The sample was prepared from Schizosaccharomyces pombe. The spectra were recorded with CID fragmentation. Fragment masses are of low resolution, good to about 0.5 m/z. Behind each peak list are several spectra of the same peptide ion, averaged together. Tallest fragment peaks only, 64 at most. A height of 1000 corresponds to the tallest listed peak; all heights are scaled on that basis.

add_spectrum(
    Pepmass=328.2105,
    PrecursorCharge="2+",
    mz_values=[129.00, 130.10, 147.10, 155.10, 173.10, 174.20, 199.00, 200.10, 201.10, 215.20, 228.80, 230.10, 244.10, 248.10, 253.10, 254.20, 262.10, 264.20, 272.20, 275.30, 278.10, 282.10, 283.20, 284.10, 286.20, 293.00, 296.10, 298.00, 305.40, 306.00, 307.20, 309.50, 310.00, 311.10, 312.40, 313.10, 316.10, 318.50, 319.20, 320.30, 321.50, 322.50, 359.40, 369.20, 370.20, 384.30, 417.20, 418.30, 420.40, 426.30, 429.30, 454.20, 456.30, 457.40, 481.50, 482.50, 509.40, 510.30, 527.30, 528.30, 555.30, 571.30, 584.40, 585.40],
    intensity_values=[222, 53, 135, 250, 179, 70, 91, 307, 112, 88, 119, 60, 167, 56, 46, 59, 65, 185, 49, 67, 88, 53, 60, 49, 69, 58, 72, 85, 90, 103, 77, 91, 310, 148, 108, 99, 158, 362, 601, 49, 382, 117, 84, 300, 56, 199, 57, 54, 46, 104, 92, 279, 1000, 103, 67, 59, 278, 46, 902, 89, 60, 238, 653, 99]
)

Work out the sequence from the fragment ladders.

Precursor (2+) at m/z 328.2105: neutral mass 654.406 Da.

Stepping through the y ions from the C-terminus, beginning from water plus a proton (19.018):
y1 147.10: +128.08 = K/Q
y3 359.40: +212.30 = a gap that could be D + P, or L/I + V
y4 456.30: +96.90 = P
y5 527.30: +71.00 = A
y6 584.40: +57.10 = G
Subtracting the last y ion from MH+: 71.01 = A

Series: b; read from: N-terminus; start: a proton (1.007):
b(n) 129.00: +127.99 = a gap that could be K/Q, or A + G
b(n) 200.10: +71.10 = A

These singly charged ions give only part of the sequence: AGAP<gap 212.30>(K/Q).

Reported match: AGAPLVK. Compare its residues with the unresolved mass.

The gap of 212.30 is LV, calculated 212.152.
Calculated mass 654.406 Da; observed 654.406 Da.

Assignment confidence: fairly confident, 95%
What each peak is:
ion	m/z
y4	456.30
y5	527.30
y6	584.40
parent-H2O²⁺	319.20
b3	200.10
b2	129.00
y5²⁺	264.20
y1	147.10
y4²⁺	228.80
y4 13C	457.40
y6 13C	585.40
y5 13C	528.30
y3	359.40